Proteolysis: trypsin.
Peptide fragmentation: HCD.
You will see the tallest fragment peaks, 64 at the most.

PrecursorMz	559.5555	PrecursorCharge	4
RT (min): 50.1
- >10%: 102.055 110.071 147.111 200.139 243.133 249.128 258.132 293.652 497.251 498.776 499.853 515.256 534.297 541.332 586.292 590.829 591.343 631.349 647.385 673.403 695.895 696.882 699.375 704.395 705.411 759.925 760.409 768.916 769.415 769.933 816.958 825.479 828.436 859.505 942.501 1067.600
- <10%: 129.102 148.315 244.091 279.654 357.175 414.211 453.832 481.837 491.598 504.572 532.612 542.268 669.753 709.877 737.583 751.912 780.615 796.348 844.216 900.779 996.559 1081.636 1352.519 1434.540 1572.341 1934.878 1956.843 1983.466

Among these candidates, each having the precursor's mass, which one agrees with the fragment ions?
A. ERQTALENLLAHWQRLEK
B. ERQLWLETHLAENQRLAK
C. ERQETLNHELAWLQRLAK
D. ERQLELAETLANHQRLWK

A
The b and y ion matches total 15 for A, 2 for B, 2 for C and 3 for D.

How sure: very high
Explained peaks: 586.292 is b5 | 704.395 is y11++ | 769.415 is y12++ iso1 | 768.916 is y12++ | 590.829 is y9++ | 699.375 is b6 | 760.409 is y12-NH3++ | 102.055 is a1 | 515.256 is b4 | 534.297 is y8++ | 647.385 is y10++ | 759.925 is y12-H2O++ | 816.958 is y13-NH3++ | 828.436 is b7 | 258.132 is b4++ | 498.776 is y7++ | 497.251 is b4-H2O | 243.133 is internal LE | 110.071 is imm. H | 695.895 is y11-NH3++ | 293.652 is b5++ | 673.403 is y5 | 249.128 is b4-H2O++ | 147.111 is y1 | 129.102 is y1-H2O | 357.175 is internal LEN | 414.211 is b3 | 244.091 is internal EN